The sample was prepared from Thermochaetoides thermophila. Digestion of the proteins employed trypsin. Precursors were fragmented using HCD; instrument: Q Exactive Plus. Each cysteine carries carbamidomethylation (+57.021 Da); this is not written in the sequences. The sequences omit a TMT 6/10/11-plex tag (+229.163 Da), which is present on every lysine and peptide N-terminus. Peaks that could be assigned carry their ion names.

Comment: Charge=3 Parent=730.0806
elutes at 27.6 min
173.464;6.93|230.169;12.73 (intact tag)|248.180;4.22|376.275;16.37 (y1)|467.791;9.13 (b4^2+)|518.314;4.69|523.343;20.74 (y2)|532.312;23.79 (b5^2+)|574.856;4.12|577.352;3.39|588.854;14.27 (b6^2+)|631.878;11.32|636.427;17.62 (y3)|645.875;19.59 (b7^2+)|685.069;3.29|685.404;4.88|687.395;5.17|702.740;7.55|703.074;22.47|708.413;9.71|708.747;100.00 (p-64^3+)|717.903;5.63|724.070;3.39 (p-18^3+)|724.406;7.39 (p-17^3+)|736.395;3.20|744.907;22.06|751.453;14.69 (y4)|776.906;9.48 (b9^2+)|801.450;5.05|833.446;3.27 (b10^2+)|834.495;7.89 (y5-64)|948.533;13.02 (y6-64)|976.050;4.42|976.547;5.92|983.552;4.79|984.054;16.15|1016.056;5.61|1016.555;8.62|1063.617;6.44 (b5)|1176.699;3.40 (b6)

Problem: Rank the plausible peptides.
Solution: AKFEELNM[Oxidation]DLFK
Estimated confidence: 0.99

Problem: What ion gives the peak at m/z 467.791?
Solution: The ion observed at m/z 467.791 is b4^2+. It represents the first 4 residues (AKFE), charge 2+.

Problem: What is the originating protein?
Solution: Endoplasmic reticulum chaperone BiP (CTHT_0044200, G0S916, Chaetomium thermophilum), residues 335 to 346.

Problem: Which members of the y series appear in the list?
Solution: y1, y2, y3 and y4.

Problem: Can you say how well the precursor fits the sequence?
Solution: The theoretical m/z is 730.0812, which gives an error of -0.8 ppm.